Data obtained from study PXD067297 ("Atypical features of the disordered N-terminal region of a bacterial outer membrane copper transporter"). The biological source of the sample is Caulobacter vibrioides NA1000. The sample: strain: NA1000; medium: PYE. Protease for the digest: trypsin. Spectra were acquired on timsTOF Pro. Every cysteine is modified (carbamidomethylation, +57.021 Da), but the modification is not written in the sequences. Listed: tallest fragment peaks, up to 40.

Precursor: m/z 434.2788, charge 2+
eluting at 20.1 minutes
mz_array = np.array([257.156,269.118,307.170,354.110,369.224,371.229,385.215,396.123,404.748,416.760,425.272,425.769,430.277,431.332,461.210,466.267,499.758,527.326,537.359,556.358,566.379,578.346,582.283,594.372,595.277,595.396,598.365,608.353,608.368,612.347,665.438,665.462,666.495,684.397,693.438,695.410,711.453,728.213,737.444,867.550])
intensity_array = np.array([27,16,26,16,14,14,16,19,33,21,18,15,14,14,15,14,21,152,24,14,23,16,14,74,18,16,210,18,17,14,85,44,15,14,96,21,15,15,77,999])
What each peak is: {"y4": 430.277, "y5 +P": 527.326, "y6 +A": 598.365, "b6": 594.372, "b7 +V": 693.438, "y7-NH3": 737.444, "y7-NH3 2+": 369.224, "a6": 566.379, "precursor-H2O 2+": 425.272, "precursor-NH3 2+": 425.769, "precursor": 867.550}
Top candidate: LRAPVGVR - very likely or RLAPAAIR - long shot
Modifications: none | Formula: C38H70N14O9 | Theoretical neutral mass: 866.5450 Da | Cleavages seen: 5 of 7 | Measured neutral mass: 866.543 Da | Specificity: one end was not made by the enzyme | Residues whose order the peaks leave open: L1-R2, V5-G6